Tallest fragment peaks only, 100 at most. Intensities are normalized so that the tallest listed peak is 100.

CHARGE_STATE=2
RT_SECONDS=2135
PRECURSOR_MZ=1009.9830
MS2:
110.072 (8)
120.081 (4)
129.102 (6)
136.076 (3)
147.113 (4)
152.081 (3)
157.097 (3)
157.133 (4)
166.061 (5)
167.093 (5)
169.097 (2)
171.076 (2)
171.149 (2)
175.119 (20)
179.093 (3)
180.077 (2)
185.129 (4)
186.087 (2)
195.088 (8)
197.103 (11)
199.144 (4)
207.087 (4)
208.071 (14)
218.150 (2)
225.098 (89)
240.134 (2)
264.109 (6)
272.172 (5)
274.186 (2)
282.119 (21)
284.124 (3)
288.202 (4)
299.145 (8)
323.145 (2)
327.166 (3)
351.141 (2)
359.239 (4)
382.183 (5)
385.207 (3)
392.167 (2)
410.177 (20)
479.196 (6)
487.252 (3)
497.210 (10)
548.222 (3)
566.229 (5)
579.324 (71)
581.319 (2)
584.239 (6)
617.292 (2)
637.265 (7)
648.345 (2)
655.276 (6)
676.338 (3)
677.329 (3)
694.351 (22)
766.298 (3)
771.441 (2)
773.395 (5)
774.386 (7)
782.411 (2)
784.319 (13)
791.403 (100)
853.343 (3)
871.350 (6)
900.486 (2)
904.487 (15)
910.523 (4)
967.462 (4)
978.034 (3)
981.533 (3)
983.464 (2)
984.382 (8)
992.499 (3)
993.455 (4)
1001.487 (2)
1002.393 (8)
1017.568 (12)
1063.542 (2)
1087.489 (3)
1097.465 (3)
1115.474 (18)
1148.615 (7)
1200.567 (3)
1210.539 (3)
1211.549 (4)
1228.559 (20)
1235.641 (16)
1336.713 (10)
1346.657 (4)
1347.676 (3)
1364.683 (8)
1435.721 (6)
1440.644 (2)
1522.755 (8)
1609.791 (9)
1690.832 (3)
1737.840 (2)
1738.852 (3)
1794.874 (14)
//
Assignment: SHGQSSAESMLLPN(deam)GYALR
Assignment confidence: high, 99%
Modifications: deamidation on N14 | Share of listed intensity explained: 79% | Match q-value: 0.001 | From protein: T-complex protein 1 subunit alpha (PCOR1329_LOCUS52851, A0ABN9V0R7) | Order not shown by the fragments: S1-H2, G15-Y16
Peak assignments: imm(H) (110.072), imm(Y) (136.076), internal AL-CO (157.133), internal HG-CO (167.093), y1 (175.119), internal AL (185.129), internal GQ (186.087), internal HG (195.088), a2 (197.103), b2-H2O (207.087), b2 (225.098), b3-H2O (264.109), b3 (282.119), y2 (288.202), internal HGQ (323.145), y3 (359.239), a4 (382.183), b4-H2O (392.167), b4 (410.177), b5-H2O (479.196), b5 (497.210), b6-H2O (566.229), y5 (579.324), b6 (584.239), internal PN(deam)GYAL (617.292), b7-H2O (637.265), b7 (655.276), y6-NH3 (677.329), y6 (694.351), b8 (784.319), y7 (791.403), b9-H2O (853.343), b9 (871.350), y8 (904.487), b10-H2O (984.382), b10 (1002.393), y9 (1017.568), b11-H2O (1097.465), b11 (1115.474), y10 (1148.615), a12 (1200.567), b12-H2O (1210.539), b12-H2O 13C (1211.549), b12 (1228.559), y11 (1235.641), y12 (1364.683), y13 (1435.721), b14 (1440.644), y14 (1522.755), y15 (1609.791), y16 (1737.840), y16 13C (1738.852), y17 (1794.874)

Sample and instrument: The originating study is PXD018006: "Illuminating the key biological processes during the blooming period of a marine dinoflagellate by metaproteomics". Sample origin: Prorocentrum donghaiense. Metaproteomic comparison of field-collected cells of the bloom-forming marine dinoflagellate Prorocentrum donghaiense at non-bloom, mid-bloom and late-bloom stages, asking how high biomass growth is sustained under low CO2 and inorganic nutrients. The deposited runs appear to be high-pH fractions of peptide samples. Recorded for this sample: material: cells (field phytoplankton); setting: coastal sea, dinoflagellate bloom area; extract: tryptic peptides, high-pH reversed-phase fraction. Enzymatic digestion was performed using trypsin. Instrument = Q Exactive HF; fragmentation = HCD.